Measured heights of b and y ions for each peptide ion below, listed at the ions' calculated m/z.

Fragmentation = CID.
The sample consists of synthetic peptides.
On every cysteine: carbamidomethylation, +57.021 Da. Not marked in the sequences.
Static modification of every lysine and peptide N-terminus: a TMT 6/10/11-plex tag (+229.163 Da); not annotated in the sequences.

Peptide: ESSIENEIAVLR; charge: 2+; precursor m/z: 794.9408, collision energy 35
288.203 4 y2
359.213 27 b1
387.271 6 y3
446.245 16 b2
458.309 10 y4
472.264 2 y8(2+)
528.806 1 y9(2+)
533.277 23 b3
571.393 62 y5
572.322 10 y10(2+)
646.361 27 b4
700.435 8 y6
775.404 62 b5
814.478 53 y7
889.446 18 b6
943.521 32 y8
1018.489 100 b7
1056.605 20 y9
1131.573 27 b8
1143.637 29 y10
1202.610 34 b9
1230.669 60 y11
1301.679 31 b10
1414.763 30 b11

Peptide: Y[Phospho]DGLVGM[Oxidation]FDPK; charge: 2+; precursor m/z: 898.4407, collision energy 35
376.276 6 y1
473.328 100 y2
588.355 21 y3
735.424 2 y4
758.332 4 b4
857.401 14 b5
882.459 4 y5
914.422 2 b6
939.481 5 y6
1038.549 2 y7
1061.458 2 b7
1208.655 11 y9
1323.682 67 y10

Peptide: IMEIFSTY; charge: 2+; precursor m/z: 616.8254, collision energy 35
182.081 2 y1
283.129 6 y2
343.254 1 b1
370.161 4 y3
474.295 2 b2
517.229 100 y4
603.337 2 b3
716.421 10 b4
863.490 11 b5
950.522 10 b6
1051.570 6 b7

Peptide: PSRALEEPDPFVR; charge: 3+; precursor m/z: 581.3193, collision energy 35
175.119 1 y1
285.682 1 b3(2+)
365.698 1 y6(2+)
442.264 7 b6(2+)
506.785 18 b7(2+)
518.309 77 y4
555.311 2 b8(2+)
570.356 1 b3
612.825 100 b9(2+)
708.367 2 y12(2+)
730.388 4 y6
734.885 6 b11(2+)
784.420 7 b12(2+)